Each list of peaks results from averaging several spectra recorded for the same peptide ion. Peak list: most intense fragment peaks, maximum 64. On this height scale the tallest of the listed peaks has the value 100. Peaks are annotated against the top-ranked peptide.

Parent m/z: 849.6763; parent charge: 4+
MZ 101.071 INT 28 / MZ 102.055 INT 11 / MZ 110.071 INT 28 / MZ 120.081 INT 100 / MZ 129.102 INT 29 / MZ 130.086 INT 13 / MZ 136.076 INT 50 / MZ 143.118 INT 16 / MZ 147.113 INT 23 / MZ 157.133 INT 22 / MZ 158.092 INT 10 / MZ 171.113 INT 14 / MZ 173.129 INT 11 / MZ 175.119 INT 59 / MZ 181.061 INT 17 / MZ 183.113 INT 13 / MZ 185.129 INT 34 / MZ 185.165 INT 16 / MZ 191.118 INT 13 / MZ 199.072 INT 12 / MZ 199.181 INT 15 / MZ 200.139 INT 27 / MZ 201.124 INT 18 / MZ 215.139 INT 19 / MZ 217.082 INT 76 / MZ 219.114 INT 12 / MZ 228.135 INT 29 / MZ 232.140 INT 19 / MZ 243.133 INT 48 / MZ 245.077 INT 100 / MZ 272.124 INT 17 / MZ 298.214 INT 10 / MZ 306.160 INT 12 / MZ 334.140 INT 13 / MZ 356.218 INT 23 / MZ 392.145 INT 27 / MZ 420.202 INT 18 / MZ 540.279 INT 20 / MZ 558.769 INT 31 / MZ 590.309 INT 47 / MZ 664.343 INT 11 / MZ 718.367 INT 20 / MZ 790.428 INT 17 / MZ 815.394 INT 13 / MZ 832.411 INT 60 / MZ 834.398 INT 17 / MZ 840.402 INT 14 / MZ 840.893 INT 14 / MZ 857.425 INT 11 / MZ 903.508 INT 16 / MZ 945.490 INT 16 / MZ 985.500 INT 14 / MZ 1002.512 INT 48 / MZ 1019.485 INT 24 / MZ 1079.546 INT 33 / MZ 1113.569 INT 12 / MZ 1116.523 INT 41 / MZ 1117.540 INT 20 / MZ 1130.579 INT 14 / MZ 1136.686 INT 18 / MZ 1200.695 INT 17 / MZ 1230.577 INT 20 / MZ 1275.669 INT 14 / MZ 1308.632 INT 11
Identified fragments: b2 245.077, Imm-F 120.081, a2 217.082, y7 832.411, y1 175.119, Imm-Y 136.076, y9 1002.512, y5 590.309, internal LN 228.135, Imm-Q 101.071, b3 392.145, internal LN-CO 200.139, y6 718.367, y3 420.202, internal GL-CO 143.118, y8 945.490, internal GL 171.113, y9-NH3 985.500, y10 1130.579, internal FA-CO 191.118, internal FAD 334.140, internal FA 219.114, y2 306.160, Imm-E 102.055, y1-NH3 158.092
ID: DEFADGASYLQGKKVVIVGC(+57.02)GAQGLNQGLNMR (fairly confident, 90%)
Formula: C145H235N43O47S2
Calculated mass: 3394.6762 Da

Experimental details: The origin of the sample is Escherichia coli. Fragmentation technique: HCD.